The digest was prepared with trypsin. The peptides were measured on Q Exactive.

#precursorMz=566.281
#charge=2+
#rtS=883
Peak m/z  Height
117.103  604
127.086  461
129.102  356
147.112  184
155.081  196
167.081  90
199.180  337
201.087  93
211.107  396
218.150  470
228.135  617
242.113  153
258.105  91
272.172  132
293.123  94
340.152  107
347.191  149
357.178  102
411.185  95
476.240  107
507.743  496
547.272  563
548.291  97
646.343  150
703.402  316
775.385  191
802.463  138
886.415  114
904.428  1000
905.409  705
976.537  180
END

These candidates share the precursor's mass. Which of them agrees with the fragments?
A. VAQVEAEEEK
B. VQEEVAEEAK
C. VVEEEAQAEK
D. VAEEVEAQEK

B. b and y ions with a match: 1 for A, 10 for B, 2 for C and 1 for D.

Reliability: firm
Fragment assignments:
y8 904.428
b2 228.135
y5 547.272
y9-18^2 507.743
y2 218.150
b2-17 211.107
y1-18 129.102
y7 775.385
y1 147.112
y6 646.343
y3 347.191
y8-18 886.415
y4 476.240
b3-17 340.152
b3 357.178
int(AE) 201.087